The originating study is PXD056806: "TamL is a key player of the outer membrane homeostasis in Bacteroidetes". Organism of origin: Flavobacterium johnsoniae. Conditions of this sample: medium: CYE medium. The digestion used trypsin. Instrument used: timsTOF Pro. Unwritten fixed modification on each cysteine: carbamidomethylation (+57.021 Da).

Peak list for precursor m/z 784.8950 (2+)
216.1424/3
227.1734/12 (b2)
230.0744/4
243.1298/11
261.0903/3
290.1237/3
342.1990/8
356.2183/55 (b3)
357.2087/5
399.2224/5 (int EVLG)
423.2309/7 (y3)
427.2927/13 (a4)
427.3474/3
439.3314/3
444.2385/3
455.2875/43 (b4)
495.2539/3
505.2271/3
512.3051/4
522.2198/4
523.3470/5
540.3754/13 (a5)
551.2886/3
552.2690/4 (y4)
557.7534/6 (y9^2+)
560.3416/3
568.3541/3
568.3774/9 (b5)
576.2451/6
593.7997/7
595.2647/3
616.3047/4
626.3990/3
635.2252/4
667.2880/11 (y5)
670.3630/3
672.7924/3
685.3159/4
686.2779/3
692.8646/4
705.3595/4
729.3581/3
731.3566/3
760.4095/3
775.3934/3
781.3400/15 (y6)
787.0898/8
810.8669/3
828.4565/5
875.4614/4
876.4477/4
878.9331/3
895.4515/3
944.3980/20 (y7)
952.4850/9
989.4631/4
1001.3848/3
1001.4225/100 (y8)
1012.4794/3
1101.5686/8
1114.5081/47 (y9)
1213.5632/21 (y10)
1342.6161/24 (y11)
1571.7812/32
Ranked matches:
- LLEVLGYNDEFEK | 0.99
PTMs: none
Chemical formula: C72H109N15O24
Theoretical neutral mass: 1567.7770 Da
Explained intensity: 65%
Backbone bonds with an ion: 9 of 12
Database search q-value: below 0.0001
From protein: ribonucleoside-diphosphate reductase (BKM63_19660, A0A1J7BN86)
Organism: Flavobacterium johnsoniae
Measured neutral mass: 1567.775 Da
Order not fixed by the main ion series: F11-K13